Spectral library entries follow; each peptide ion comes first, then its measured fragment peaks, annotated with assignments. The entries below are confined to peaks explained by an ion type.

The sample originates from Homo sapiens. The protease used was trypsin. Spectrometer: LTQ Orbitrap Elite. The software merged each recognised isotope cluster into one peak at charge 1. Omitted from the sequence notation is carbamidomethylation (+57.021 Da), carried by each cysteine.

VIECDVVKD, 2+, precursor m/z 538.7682
185.165 ... 100 a2 / 213.160 ... 25 b2
262.144 ... 20 y2 / 361.206 ... 16 y3
375.132 ... 7 int. CDV / 463.253 ... 13 b8-H2O²⁺
504.177 ... 16 int. ECDV / 735.338 ... 16 y6
846.359 ... 9 y7-H2O / 864.377 ... 83 y7
977.462 ... 17 y8
Certainty: 99%

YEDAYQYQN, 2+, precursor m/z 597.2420
133.061 ... 42 y1 / 136.076 ... 100 Y immonium
243.109 ... 16 y2-H2O / 244.093 ... 24 y2-NH3
261.120 ... 11 y2 / 265.119 ... 12 a2
275.104 ... 11 b2-H2O / 292.129 ... 38 int. YQ
293.112 ... 8 b2 / 350.135 ... 6 int. DAY
407.154 ... 9 y3-NH3 / 408.141 ... 15 b3
424.182 ... 7 y3 / 451.183 ... 7 a4
479.175 ... 17 b4 / 614.251 ... 9 a5
642.243 ... 6 b5 / 770.310 ... 9 b6
Certainty: 99%

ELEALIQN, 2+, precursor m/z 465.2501
133.061 ... 100 y1 / 243.135 ... 26 b2
261.120 ... 18 y2 / 314.171 ... 56 int. LEA
374.200 ... 15 y3 / 427.256 ... 14 int. LEAL
443.217 ... 14 b4 / 556.299 ... 17 b5
Certainty: 98%